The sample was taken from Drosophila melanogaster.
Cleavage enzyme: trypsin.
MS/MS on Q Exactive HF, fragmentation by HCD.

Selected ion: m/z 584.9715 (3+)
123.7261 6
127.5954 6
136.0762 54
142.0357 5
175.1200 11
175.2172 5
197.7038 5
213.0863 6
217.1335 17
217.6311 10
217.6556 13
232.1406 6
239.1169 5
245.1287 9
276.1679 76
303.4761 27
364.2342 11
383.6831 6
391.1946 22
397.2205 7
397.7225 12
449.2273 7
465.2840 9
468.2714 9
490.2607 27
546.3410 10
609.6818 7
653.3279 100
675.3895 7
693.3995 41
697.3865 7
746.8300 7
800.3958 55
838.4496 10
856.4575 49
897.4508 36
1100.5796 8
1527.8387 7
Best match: LIHTVEYPFYVDTR (very strong, 99%)
PTMs: none
Mass error: +2.5 ppm
Explained intensity: 79%
From protein: Small RNA 2'-O-methyltransferase (Hen1, Q7K175)
Residues: 263-276
Taxon: Drosophila melanogaster
Order not shown by the fragments: L1-H3, V5-E6
Annotated peaks: 653.33 (y5) | 276.17 (y2) | 800.40 (y6) | 136.08 (Y immonium) | 856.46 (b7) | 693.40 (b6) | 897.45 (y7) | 490.26 (y4) | 391.19 (y3) | 217.13 (internal-PF-CO) | 364.23 (b3) | 175.12 (y1) | 546.34 (b5-H2O) | 838.45 (b7-H2O) | 245.13 (internal-PF) | 465.28 (b4) | 1100.58 (b9) | 675.39 (b6-H2O) | 449.23 (y7 2+) | 239.12 (internal-HT)